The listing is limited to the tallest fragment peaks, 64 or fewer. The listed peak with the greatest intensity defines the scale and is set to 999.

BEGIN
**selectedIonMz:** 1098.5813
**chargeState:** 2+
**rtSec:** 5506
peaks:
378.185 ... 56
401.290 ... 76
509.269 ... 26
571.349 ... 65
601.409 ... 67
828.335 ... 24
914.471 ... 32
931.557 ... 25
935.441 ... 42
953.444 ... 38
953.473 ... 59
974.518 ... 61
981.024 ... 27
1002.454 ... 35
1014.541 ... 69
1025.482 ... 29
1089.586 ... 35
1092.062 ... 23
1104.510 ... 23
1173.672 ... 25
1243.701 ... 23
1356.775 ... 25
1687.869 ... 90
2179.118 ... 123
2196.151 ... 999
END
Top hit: FTFIC(cam)NGLAQNTEVTVLLR
Est. probability: 0.90
PTMs: carbamidomethylation on C5
Calculated mass: 2195.1409 Da
Mass error: +3.3 ppm
Backbone bonds with an ion: 6 of 18
Observed mass: 2195.148 Da
Order taken from the database: F1-T2, F3-I4, C5-G7, A9-V14, T15-V16, L17-R19
Peak labels:
ion	m/z
precursor	2196.151
y15	1687.869
y3	401.290
y5	601.409
y17 2+	974.518
b3-H2O	378.185
b8-H2O	935.441
b8	953.444
precursor-H2O 2+	1089.586
b4	509.269
y12	1356.775
y11	1243.701

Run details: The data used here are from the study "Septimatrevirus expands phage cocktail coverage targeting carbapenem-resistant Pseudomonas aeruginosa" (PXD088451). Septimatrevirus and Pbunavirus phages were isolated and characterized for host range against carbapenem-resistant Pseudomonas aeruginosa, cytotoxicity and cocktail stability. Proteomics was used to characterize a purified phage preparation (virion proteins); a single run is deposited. For digestion, trypsin was used. For these measurements the instrument was timsTOF HT.